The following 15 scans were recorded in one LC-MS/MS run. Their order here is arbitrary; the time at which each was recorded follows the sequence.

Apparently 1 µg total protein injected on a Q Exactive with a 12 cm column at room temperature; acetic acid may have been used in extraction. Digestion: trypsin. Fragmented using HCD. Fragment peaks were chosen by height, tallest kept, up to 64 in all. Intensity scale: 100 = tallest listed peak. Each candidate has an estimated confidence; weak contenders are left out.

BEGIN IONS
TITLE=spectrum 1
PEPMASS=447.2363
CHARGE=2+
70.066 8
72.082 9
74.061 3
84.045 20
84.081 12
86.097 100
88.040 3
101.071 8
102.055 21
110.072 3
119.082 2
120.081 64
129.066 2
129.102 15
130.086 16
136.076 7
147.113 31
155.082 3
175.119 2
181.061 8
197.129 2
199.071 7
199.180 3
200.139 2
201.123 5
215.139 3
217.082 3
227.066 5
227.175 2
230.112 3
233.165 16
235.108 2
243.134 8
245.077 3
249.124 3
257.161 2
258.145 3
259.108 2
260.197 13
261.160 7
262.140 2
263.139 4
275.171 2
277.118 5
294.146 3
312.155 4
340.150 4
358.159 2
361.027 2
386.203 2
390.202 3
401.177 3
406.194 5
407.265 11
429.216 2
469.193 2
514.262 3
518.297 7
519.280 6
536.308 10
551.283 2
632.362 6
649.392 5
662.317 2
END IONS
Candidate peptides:
1. EDLEFLK [almost certain]
What each peak is: 84.045 -> imm(E-H2O), 84.081 -> imm(K-NH3), 86.097 -> imm(L/I), 88.040 -> imm(D), 102.055 -> a(1), 120.081 -> imm(F), 129.102 -> y(1)-H2O, 130.086 -> y(1)-NH3, 147.113 -> y(1), 215.139 -> internal-LE-CO, 217.082 -> a(2), 227.066 -> b(2)-H2O, 233.165 -> internal-FL-CO, 243.134 -> internal-LE, 245.077 -> b(2), 249.124 -> internal-EF-CO, 259.108 -> internal-EF-H2O, 260.197 -> y(2), 261.160 -> internal-FL, 277.118 -> internal-EF, 340.150 -> b(3)-H2O, 358.159 -> b(3), 390.202 -> internal-LEF, 407.265 -> y(3), 469.193 -> b(4)-H2O, 518.297 -> y(4)-H2O, 519.280 -> y(4)-NH3, 536.308 -> y(4), 632.362 -> y(5)-NH3, 649.392 -> y(5)
Recorded at 42.8 min

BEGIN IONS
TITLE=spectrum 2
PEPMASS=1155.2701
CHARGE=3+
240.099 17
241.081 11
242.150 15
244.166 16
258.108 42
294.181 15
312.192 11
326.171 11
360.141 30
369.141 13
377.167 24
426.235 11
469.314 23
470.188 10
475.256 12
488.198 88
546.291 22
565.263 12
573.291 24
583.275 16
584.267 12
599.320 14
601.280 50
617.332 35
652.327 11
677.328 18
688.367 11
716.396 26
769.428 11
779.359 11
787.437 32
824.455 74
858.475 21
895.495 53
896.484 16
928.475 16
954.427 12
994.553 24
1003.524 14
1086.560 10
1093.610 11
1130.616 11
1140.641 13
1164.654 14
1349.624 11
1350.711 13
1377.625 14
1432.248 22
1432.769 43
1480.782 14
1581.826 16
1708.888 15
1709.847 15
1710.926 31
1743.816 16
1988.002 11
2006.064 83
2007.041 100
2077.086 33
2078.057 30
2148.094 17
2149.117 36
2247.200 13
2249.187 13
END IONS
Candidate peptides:
1. TEEQIPLTYAAVAAPTVQTEGEAVVAPEEPKPK [almost certain]
What each peak is: 240.099 -> internal-EQ-H2O, 242.150 -> internal-QI, 244.166 -> y(2), 258.108 -> internal-EQ, 294.181 -> internal-PLT-H2O, 312.192 -> internal-PLT, 360.141 -> b(3), 426.235 -> internal-PTVQ, 469.314 -> y(4), 470.188 -> b(4)-H2O, 475.256 -> internal-PLTY, 488.198 -> b(4), 546.291 -> internal-PLTYA, 573.291 -> a(5), 583.275 -> b(5)-H2O, 584.267 -> b(5)-NH3, 601.280 -> b(5), 617.332 -> internal-PLTYAA, 824.455 -> y(7), 895.495 -> y(8), 994.553 -> y(9), 1003.524 -> y(19)++, 1093.610 -> y(10), 1164.654 -> y(11), 1350.711 -> y(13), 1432.248 -> y(28)++, 1708.888 -> y(16), 1988.002 -> y(19)-H2O, 2006.064 -> y(19), 2077.086 -> y(20), 2148.094 -> y(21), 2247.200 -> y(22)
Recorded at 59.3 min

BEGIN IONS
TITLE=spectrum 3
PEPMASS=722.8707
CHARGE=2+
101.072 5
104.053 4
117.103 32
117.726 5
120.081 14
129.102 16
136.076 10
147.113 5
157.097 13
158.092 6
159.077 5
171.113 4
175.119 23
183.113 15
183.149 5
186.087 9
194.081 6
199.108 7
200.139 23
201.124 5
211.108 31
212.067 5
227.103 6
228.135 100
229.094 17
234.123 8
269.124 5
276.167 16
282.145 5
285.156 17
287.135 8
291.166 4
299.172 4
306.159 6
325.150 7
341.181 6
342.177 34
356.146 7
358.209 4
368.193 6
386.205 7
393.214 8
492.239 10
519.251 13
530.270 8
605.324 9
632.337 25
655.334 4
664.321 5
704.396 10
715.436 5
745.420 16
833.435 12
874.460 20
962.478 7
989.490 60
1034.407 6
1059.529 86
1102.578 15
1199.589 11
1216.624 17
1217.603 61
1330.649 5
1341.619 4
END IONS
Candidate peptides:
1. VQGTPEEVLWMR [almost certain]
What each peak is: 101.072 -> imm(Q), 104.053 -> imm(M), 158.092 -> y(1)-NH3, 159.077 -> internal-GT, 171.113 -> internal-TP-CO, 175.119 -> y(1), 186.087 -> internal-QG, 199.108 -> internal-TP, 200.139 -> a(2), 211.108 -> b(2)-NH3, 227.103 -> internal-PE, 228.135 -> b(2), 269.124 -> internal-QGT-H2O, 285.156 -> b(3), 287.135 -> internal-QGT, 306.159 -> y(2), 356.146 -> internal-PEE, 358.209 -> a(4), 368.193 -> b(4)-H2O, 386.205 -> b(4), 492.239 -> y(3), 530.270 -> y(8)++, 605.324 -> y(4), 704.396 -> y(5), 833.435 -> y(6), 962.478 -> y(7), 1059.529 -> y(8), 1199.589 -> y(10)-H2O, 1217.603 -> y(10)
Recorded at 52.6 min

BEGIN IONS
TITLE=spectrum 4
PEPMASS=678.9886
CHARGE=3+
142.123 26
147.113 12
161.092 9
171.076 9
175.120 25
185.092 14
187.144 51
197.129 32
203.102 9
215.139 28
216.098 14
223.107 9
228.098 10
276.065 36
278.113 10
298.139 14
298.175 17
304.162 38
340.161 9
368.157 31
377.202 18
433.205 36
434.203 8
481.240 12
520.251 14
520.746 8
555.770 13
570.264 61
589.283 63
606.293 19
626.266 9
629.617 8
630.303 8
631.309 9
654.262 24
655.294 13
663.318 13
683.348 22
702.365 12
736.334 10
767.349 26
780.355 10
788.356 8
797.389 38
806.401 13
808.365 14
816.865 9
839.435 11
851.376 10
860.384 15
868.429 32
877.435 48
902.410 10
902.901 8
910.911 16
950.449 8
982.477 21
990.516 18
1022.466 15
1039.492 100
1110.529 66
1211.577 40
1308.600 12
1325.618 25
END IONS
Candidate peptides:
1. ITTSGSYNTAGNANLHEER [almost certain]
What each peak is: 175.120 -> y(1), 185.092 -> internal-TT-H2O, 187.144 -> a(2), 197.129 -> b(2)-H2O, 203.102 -> internal-TT, 215.139 -> b(2), 216.098 -> internal-NT, 278.113 -> internal-YN, 298.175 -> b(3)-H2O, 304.162 -> y(2), 433.205 -> y(3), 520.251 -> y(9)++, 555.770 -> y(10)++, 570.264 -> y(4), 606.293 -> y(11)++, 663.318 -> y(12)++, 683.348 -> y(5), 736.334 -> y(13)-NH3++, 788.356 -> y(14)++, 797.389 -> y(6), 808.365 -> y(15)-NH3++, 816.865 -> y(15)++, 851.376 -> y(16)-H2O++, 860.384 -> y(16)++, 868.429 -> y(7), 910.911 -> y(17)++, 982.477 -> y(8), 1022.466 -> y(9)-NH3, 1039.492 -> y(9), 1110.529 -> y(10), 1211.577 -> y(11), 1308.600 -> y(12)-NH3, 1325.618 -> y(12)
Recorded at 19.8 min

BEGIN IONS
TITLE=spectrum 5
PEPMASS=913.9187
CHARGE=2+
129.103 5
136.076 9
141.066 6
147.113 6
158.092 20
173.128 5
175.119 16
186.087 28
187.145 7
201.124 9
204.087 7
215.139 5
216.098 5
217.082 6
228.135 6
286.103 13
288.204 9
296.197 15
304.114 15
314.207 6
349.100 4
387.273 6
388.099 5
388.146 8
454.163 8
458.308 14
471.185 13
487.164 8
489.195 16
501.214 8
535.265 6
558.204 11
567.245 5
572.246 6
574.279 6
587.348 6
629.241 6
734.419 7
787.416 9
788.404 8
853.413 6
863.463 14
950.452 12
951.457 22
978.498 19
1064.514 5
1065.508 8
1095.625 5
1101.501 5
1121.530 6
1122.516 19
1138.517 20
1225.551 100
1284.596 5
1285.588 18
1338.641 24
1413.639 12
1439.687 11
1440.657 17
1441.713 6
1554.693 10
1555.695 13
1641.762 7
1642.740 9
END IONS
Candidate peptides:
1. NASDTISC[Carbamidomethyl]DEFEAVIR [almost certain]
What each peak is: 158.092 -> a(2), 173.128 -> internal-IS-CO, 175.119 -> y(1), 186.087 -> b(2), 187.145 -> internal-TI-CO, 201.124 -> internal-IS, 215.139 -> internal-TI, 217.082 -> internal-DT, 286.103 -> internal-SDT-H2O, 288.204 -> y(2), 304.114 -> internal-SDT, 387.273 -> y(3), 388.146 -> b(4), 458.308 -> y(4), 471.185 -> b(5)-H2O, 489.195 -> b(5), 587.348 -> y(5), 734.419 -> y(6), 863.463 -> y(7), 978.498 -> y(8), 1138.517 -> y(9), 1225.551 -> y(10), 1338.641 -> y(11), 1439.687 -> y(12), 1554.693 -> y(13), 1555.695 -> y(13) 13C, 1641.762 -> y(14)
Recorded at 54.7 min

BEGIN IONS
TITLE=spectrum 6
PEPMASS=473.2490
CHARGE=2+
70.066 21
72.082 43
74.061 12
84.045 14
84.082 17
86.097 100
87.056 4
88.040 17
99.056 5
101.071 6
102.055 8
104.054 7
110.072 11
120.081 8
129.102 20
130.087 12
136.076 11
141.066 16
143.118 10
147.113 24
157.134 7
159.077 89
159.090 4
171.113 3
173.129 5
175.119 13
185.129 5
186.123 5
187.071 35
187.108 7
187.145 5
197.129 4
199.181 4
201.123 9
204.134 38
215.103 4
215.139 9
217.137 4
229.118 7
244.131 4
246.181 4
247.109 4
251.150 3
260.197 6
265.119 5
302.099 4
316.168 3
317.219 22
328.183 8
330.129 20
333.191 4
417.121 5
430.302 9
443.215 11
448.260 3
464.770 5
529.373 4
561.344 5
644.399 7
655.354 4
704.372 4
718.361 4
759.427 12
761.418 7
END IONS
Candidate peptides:
1. DADDVIIGK [almost certain]
What each peak is: 72.082 -> imm(V), 84.082 -> imm(K-NH3), 86.097 -> imm(L/I), 88.040 -> a(1), 129.102 -> y(1)-H2O, 130.087 -> y(1)-NH3, 143.118 -> internal-IG-CO, 147.113 -> y(1), 159.077 -> a(2), 171.113 -> internal-IG, 186.123 -> y(2)-H2O, 187.071 -> b(2), 187.108 -> y(2)-NH3, 204.134 -> y(2), 215.103 -> internal-DV, 302.099 -> b(3), 317.219 -> y(3), 330.129 -> internal-DDV, 417.121 -> b(4), 430.302 -> y(4), 443.215 -> internal-DDVI, 529.373 -> y(5), 644.399 -> y(6), 759.427 -> y(7)
Recorded at 27.5 min

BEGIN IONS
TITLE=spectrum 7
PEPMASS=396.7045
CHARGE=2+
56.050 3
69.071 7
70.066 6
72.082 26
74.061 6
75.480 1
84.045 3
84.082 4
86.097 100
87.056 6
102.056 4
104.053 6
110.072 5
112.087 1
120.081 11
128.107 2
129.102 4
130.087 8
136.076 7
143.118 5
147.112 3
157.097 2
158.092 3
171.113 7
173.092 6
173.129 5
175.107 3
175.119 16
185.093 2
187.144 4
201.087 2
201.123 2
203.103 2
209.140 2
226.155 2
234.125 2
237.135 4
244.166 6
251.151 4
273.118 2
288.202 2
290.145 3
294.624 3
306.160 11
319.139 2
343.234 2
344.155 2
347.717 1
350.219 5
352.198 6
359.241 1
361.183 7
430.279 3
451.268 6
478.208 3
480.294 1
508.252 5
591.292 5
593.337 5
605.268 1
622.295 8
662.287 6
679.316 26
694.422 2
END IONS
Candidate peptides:
1. IGNFADR [almost certain]
What each peak is: 86.097 -> imm(L/I), 87.056 -> imm(N), 112.087 -> imm(R-NH3), 120.081 -> imm(F), 143.118 -> a(2), 158.092 -> y(1)-NH3, 171.113 -> b(2), 175.119 -> y(1), 273.118 -> y(2)-NH3, 290.145 -> y(2), 319.139 -> internal-GNF, 344.155 -> y(3)-NH3, 361.183 -> y(3), 508.252 -> y(4), 605.268 -> y(5)-NH3, 622.295 -> y(5), 662.287 -> y(6)-NH3, 679.316 -> y(6)
Probable second peptide in the scan: VTIHVPK (2+), giving 147.112 -> y(1), 201.123 -> b(2), 244.166 -> y(2), 343.234 -> y(3), 451.268 -> b(4), 480.294 -> y(4), 694.422 -> y(6)
Recorded at 17.3 min

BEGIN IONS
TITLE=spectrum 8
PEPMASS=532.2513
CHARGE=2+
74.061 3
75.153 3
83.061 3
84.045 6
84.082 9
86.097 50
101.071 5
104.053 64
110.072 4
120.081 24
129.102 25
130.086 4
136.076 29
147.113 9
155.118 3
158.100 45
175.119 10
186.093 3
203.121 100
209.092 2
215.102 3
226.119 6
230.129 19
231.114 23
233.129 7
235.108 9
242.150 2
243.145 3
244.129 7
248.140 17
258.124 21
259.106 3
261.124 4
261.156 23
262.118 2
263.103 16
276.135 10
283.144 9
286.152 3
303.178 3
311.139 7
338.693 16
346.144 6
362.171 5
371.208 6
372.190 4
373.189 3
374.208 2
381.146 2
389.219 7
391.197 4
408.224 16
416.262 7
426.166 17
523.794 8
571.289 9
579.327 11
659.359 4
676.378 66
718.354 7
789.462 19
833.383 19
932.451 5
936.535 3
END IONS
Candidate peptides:
1. MVDFYFNK [almost certain]
What each peak is: 84.082 -> imm(K-NH3), 104.053 -> imm(M), 120.081 -> imm(F), 129.102 -> y(1)-H2O, 130.086 -> y(1)-NH3, 136.076 -> imm(Y), 147.113 -> y(1), 203.121 -> a(2), 215.102 -> internal-VD, 231.114 -> b(2), 235.108 -> internal-DF-CO, 243.145 -> y(2)-H2O, 244.129 -> y(2)-NH3, 261.156 -> y(2), 262.118 -> internal-FN, 263.103 -> internal-DF, 283.144 -> internal-FY-CO, 311.139 -> internal-FY, 346.144 -> b(3), 362.171 -> internal-VDF, 391.197 -> y(3)-NH3, 408.224 -> y(3), 426.166 -> internal-DFY, 571.289 -> y(4), 718.354 -> y(5), 833.383 -> y(6), 932.451 -> y(7)
Recorded at 48.1 min

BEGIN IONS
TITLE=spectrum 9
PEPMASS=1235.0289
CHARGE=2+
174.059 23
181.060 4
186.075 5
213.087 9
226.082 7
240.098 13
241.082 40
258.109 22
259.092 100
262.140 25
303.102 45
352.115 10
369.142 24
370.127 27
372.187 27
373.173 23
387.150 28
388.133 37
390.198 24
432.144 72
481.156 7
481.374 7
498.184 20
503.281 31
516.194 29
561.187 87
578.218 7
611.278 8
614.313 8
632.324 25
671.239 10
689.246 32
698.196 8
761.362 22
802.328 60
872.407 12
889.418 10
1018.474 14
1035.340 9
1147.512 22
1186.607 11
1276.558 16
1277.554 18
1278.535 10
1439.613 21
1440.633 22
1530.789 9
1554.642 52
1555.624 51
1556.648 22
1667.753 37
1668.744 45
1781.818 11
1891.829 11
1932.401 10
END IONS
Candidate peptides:
1. [Acetyl]-MEEEQLLDYEEEQEEIQDK [almost certain]
What each peak is: 174.059 -> b(1), 240.098 -> internal-EQ-H2O, 241.082 -> internal-EE-H2O, 258.109 -> internal-EQ, 259.092 -> internal-EE, 262.140 -> y(2), 303.102 -> b(2), 369.142 -> internal-EEQ-H2O, 370.127 -> internal-EEE-H2O, 372.187 -> y(3)-H2O, 373.173 -> y(3)-NH3, 387.150 -> internal-EEQ, 388.133 -> internal-EEE, 390.198 -> y(3), 432.144 -> b(3), 503.281 -> y(4), 516.194 -> internal-EEEQ, 561.187 -> b(4), 614.313 -> y(5)-H2O, 632.324 -> y(5), 671.239 -> b(5)-H2O, 689.246 -> b(5), 761.362 -> y(6), 802.328 -> b(6), 872.407 -> y(7)-NH3, 889.418 -> y(7), 1018.474 -> y(8), 1147.512 -> y(9), 1276.558 -> y(10), 1277.554 -> y(10) 13C, 1439.613 -> y(11), 1554.642 -> y(12), 1891.829 -> y(15)-NH3
Recorded at 66.0 min

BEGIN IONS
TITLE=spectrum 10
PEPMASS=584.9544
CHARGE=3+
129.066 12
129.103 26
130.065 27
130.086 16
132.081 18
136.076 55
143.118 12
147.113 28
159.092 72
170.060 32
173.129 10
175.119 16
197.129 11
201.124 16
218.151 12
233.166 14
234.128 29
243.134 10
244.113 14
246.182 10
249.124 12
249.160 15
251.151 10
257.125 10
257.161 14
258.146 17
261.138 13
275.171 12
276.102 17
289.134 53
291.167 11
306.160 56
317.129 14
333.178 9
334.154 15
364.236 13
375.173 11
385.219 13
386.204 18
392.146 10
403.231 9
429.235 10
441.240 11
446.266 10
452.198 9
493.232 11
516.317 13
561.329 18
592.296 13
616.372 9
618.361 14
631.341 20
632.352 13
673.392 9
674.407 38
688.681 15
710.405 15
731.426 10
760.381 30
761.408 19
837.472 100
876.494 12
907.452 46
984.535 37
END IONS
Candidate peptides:
1. SGMVAAESIFEDIQQK [almost certain]
What each peak is: 129.103 -> y(1)-H2O, 130.086 -> y(1)-NH3, 147.113 -> y(1), 257.161 -> y(2)-H2O, 258.146 -> y(2)-NH3, 275.171 -> y(2), 276.102 -> b(3), 375.173 -> b(4), 385.219 -> y(3)-H2O, 386.204 -> y(3)-NH3, 403.231 -> y(3), 516.317 -> y(4), 631.341 -> y(5), 760.381 -> y(6), 907.452 -> y(7)
Recorded at 64.9 min

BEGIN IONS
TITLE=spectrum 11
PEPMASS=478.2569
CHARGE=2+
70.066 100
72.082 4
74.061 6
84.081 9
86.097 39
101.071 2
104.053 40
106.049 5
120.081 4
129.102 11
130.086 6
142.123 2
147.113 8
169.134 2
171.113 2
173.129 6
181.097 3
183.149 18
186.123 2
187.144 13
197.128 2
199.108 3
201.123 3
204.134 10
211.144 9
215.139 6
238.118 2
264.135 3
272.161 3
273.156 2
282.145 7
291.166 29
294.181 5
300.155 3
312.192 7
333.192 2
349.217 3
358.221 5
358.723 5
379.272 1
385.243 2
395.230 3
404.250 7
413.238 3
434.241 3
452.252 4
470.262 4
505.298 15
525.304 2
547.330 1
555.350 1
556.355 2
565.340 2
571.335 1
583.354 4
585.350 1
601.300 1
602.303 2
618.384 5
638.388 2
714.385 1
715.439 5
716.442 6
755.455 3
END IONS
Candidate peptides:
1. LTNFFWK [highly likely]
What each peak is: 74.061 -> imm(T), 84.081 -> imm(K-NH3), 86.097 -> imm(L/I), 120.081 -> imm(F), 129.102 -> y(1)-H2O, 130.086 -> y(1)-NH3, 147.113 -> y(1), 187.144 -> a(2), 197.128 -> b(2)-H2O, 215.139 -> b(2), 333.192 -> y(2)
Probable second peptide in the scan: IPTTIGMPLTISGK (3+), giving 204.134 -> y(2), 211.144 -> b(2), 291.166 -> y(3), 312.192 -> b(3), 404.250 -> y(4), 413.238 -> b(4), 505.298 -> y(5), 618.384 -> y(6), 714.385 -> b(7), 715.439 -> y(7)
Recorded at 53.2 min

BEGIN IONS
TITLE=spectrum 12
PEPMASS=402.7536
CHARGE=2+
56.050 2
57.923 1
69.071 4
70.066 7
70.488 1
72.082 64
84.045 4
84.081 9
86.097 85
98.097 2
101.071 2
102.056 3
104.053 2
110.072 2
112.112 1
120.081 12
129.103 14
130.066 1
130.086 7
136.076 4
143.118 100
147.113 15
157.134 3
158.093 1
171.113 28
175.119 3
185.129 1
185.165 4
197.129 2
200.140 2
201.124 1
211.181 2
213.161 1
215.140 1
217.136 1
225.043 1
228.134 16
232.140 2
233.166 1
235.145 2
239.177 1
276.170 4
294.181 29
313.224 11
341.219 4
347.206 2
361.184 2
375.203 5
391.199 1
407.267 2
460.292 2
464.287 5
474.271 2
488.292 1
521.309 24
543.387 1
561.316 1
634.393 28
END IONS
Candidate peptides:
1. AVIGGIFK [almost certain]
What each peak is: 72.082 -> imm(V), 84.081 -> imm(K-NH3), 86.097 -> imm(L/I), 120.081 -> imm(F), 129.103 -> y(1)-H2O, 130.086 -> y(1)-NH3, 143.118 -> a(2), 147.113 -> y(1), 171.113 -> b(2), 185.165 -> internal-VI-CO, 213.161 -> internal-VI, 228.134 -> internal-IGG, 276.170 -> y(2)-H2O, 294.181 -> y(2), 313.224 -> a(4), 341.219 -> b(4), 375.203 -> internal-GGIF, 407.267 -> y(3), 464.287 -> y(4), 521.309 -> y(5), 634.393 -> y(6)
Recorded at 39.5 min

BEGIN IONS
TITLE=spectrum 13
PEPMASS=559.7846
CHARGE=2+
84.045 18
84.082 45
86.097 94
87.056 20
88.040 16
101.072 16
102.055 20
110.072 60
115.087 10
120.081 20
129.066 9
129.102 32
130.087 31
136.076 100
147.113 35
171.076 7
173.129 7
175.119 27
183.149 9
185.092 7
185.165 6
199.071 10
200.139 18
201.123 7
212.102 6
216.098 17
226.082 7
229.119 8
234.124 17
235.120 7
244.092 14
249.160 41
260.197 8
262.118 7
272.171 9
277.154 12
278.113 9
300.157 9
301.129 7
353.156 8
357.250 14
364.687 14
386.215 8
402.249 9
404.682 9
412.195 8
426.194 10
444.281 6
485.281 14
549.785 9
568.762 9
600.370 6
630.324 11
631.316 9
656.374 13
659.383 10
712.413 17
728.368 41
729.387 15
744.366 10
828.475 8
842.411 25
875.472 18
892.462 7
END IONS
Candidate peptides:
1. LYNPNDLNR [almost certain]
What each peak is: 86.097 -> imm(L/I), 87.056 -> imm(N), 88.040 -> imm(D), 136.076 -> imm(Y), 175.119 -> y(1), 249.160 -> a(2), 277.154 -> b(2), 364.687 -> y(6)++, 402.249 -> y(3), 631.316 -> y(5), 728.368 -> y(6), 842.411 -> y(7)
Probable second peptide in the scan: TNHYTPHVEGVSPLK (3+), giving 147.113 -> y(1), 216.098 -> b(2), 260.197 -> y(2), 353.156 -> b(3), 357.250 -> y(3), 444.281 -> y(4), 600.370 -> y(6)
Recorded at 24.7 min

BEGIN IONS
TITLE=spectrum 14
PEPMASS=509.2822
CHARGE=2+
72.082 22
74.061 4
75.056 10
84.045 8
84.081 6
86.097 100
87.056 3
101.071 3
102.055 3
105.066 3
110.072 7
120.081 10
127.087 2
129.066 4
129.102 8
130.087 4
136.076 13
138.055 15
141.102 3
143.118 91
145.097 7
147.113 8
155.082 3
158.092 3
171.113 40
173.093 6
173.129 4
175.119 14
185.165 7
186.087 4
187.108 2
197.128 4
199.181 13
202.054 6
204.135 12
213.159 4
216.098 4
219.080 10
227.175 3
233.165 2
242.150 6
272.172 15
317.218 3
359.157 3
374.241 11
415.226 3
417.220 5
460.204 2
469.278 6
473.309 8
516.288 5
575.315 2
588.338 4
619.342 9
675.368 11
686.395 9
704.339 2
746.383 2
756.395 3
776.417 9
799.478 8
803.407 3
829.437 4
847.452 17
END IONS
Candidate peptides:
1. GIATSDVGIGK [almost certain]
What each peak is: 72.082 -> imm(V), 74.061 -> imm(T), 84.081 -> imm(K-NH3), 86.097 -> imm(L/I), 129.102 -> y(1)-H2O, 130.087 -> y(1)-NH3, 143.118 -> a(2), 145.097 -> internal-AT-CO, 147.113 -> y(1), 155.082 -> internal-AT-H2O, 171.113 -> b(2), 173.093 -> internal-AT, 187.108 -> y(2)-NH3, 204.135 -> y(2), 242.150 -> b(3), 317.218 -> y(3), 359.157 -> internal-SDVG, 374.241 -> y(4), 415.226 -> y(9)-H2O++, 473.309 -> y(5), 588.338 -> y(6), 675.368 -> y(7), 776.417 -> y(8), 829.437 -> y(9)-H2O, 847.452 -> y(9)
Recorded at 24.2 min

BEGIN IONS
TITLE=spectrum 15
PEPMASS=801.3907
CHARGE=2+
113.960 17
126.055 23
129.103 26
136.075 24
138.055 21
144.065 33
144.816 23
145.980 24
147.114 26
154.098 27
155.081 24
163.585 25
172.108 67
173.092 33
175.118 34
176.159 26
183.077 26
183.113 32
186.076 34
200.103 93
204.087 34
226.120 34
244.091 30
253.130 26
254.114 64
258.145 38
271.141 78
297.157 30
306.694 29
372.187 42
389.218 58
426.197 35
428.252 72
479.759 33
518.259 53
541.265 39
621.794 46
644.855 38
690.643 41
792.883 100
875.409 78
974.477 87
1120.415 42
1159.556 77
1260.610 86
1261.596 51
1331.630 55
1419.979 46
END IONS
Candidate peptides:
1. QAAATGQVEEVENQK [almost certain]
What each peak is: 129.103 -> y(1)-H2O, 147.114 -> y(1), 155.081 -> internal-AT-H2O, 172.108 -> a(2), 173.092 -> internal-AT, 183.077 -> b(2)-NH3, 200.103 -> b(2), 244.091 -> internal-EN, 253.130 -> b(3)-H2O, 254.114 -> b(3)-NH3, 258.145 -> y(2)-NH3, 271.141 -> b(3), 372.187 -> y(3)-NH3, 389.218 -> y(3), 426.197 -> b(5)-NH3, 518.259 -> y(4), 621.794 -> y(11)-H2O++, 792.883 -> prec-NH3++, 875.409 -> y(7), 974.477 -> y(8), 1159.556 -> y(10), 1260.610 -> y(11), 1331.630 -> y(12)
Recorded at 19.4 min